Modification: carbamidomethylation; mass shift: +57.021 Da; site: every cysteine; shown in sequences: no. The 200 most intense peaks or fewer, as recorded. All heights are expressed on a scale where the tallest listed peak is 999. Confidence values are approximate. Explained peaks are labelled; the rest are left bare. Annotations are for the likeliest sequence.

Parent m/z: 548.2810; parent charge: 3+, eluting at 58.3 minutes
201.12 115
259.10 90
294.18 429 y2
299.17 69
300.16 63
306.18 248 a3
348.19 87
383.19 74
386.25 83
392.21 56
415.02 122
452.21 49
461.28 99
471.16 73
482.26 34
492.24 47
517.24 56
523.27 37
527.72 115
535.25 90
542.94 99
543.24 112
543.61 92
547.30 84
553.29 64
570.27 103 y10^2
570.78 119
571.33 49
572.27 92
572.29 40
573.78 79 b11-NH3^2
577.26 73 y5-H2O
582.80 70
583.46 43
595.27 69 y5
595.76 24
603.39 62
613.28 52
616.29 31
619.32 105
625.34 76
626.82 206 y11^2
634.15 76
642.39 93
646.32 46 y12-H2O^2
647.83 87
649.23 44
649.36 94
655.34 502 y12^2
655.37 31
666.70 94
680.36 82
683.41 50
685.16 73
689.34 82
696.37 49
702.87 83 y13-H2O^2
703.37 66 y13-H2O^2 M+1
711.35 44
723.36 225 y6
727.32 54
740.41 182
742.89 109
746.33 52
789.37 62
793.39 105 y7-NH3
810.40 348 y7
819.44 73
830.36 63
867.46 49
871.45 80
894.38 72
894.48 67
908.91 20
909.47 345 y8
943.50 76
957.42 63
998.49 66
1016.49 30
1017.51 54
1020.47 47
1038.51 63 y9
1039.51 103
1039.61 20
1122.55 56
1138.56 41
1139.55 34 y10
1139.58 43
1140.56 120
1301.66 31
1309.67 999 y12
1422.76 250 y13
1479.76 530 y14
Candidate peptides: {"YGIGLTEVSKDADFK": 0.99}
Monoisotopic mass: 1641.8250 Da | Precursor mass error: -2.3 ppm | Intensity explained: 48% | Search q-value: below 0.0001 | Order not shown by the fragments: D11-D13, F14-K15

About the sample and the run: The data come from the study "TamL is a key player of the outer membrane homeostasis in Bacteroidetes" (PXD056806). Taxonomy: Flavobacterium johnsoniae. For digestion, trypsin was used. Acquisition was done on timsTOF Pro.